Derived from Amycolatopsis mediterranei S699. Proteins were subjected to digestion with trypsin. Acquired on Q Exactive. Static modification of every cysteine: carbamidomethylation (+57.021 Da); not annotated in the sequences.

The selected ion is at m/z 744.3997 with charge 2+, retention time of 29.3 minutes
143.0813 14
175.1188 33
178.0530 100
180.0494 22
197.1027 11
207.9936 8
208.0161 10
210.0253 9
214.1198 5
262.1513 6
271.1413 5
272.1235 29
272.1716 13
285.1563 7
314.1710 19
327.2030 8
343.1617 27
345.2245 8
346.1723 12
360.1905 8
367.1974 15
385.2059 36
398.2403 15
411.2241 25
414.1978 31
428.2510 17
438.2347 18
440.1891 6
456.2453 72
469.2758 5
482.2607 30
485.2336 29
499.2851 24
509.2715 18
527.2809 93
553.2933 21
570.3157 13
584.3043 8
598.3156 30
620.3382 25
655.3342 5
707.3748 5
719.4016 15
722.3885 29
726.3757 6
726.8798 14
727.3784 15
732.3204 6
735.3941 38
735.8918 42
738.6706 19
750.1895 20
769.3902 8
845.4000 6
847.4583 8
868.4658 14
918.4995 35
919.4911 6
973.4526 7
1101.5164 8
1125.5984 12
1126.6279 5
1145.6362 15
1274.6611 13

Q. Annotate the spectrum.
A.
175.1188,y1
262.1513,y2
620.3382,y6
719.4016,y7
847.4583,y8
918.4995,y9
1145.6362,y11
1274.6611,y12
769.3902,b7
385.2059,b7^2
868.4658,b8
1125.5984,b11
346.1723,y3-NH3
707.3748,y13-NH3^2
197.1027,b2-NH3
440.1891,b4-NH3
735.3941,prec-H2O^2
735.8918,prec-NH3^2
285.1563,internal QVG

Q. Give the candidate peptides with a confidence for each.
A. GRENIAQVGTVTSR
Chance of being right: 99%

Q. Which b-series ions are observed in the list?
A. b7, b8 and b11.

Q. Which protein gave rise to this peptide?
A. Chaperonin GroEL (groEL, A0A9R0U687), residues 139 to 152.

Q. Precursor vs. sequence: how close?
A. The calculated m/z comes out at 744.3999, for an error of -0.2 ppm.

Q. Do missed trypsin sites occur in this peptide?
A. The sequence shows 1: after R2.